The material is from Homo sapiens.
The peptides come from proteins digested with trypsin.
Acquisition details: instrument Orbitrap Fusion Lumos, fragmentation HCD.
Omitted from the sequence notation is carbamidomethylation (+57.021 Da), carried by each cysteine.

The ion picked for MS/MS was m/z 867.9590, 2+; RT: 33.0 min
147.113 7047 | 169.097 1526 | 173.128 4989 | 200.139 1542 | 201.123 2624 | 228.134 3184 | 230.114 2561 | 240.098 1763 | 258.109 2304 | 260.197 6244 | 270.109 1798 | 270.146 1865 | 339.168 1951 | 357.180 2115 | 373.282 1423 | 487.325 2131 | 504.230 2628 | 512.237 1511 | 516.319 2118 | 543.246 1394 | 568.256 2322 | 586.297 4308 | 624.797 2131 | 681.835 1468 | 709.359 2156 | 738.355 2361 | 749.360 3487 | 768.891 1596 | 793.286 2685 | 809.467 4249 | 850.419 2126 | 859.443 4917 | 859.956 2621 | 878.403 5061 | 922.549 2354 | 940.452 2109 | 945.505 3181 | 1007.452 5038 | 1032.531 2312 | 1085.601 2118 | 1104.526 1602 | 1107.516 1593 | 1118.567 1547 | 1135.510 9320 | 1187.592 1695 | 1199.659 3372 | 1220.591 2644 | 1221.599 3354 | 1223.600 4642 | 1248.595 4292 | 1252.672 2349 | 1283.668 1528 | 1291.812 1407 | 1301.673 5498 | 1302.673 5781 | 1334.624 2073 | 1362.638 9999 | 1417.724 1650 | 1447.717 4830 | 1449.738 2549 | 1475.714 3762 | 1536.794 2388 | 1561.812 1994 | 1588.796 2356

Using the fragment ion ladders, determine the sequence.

The precursor is at m/z 867.9590, its charge is 2+, and its neutral mass is 1733.903 Da.

We read the y series from the C-terminus, starting from water plus a proton (19.018):
y1 147.113: +128.095 = K
y2 260.197: +113.084 = L/I
y3 373.282: +113.085 = L/I
y4 487.325: +114.043 = N
Step from the last y ion to MH+: 1247.59 = a gap, left open

From a start of one proton (1.007), the b ions read from the N-terminal end:
b ion 586.297: +585.290 = a gap, left open
b ion 749.360: +163.063 = Y
b ion 878.403: +129.043 = E
b ion 1007.452: +129.049 = E
b ion 1135.510: +128.058 = Q
b ion 1248.595: +113.085 = L/I
b ion 1362.638: +114.043 = N
b ion 1475.714: +113.076 = L/I
b ion 1588.796: +113.082 = L/I
The last b ion falls 128.10 short of MH+ minus water, which corresponds to K

These singly charged ions give only part of the sequence: {585.290}YEEQLNLLK. Any L could be I.

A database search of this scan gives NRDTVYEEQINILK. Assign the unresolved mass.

The gap of 585.290 is NRDTV, calculated 585.287.
The whole peptide comes to 1733.895 Da, against 1733.903 measured.

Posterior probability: 99%
Interpreted peaks: {"y1": 147.113, "y2": 260.197, "y3": 373.282, "y4": 487.325, "b5": 586.297, "b6": 749.360, "b7": 878.403, "b8": 1007.452, "b8 2+": 504.230, "b9": 1135.510, "b9 2+": 568.256, "b10": 1248.595, "b10 2+": 624.797, "b11": 1362.638, "b12": 1475.714, "b12 2+": 738.355, "b13": 1588.796, "y12-NH3": 1447.717, "a9": 1107.516, "a10": 1220.591, "p-NH3 2+": 859.443, "internal TV-CO": 173.128, "internal IN-CO": 200.139, "internal TV": 201.123, "internal IN": 228.134, "internal EQ-CO": 230.114, "internal EQ-H2O": 240.098, "internal EQ": 258.109, "a10 iso1": 1221.599}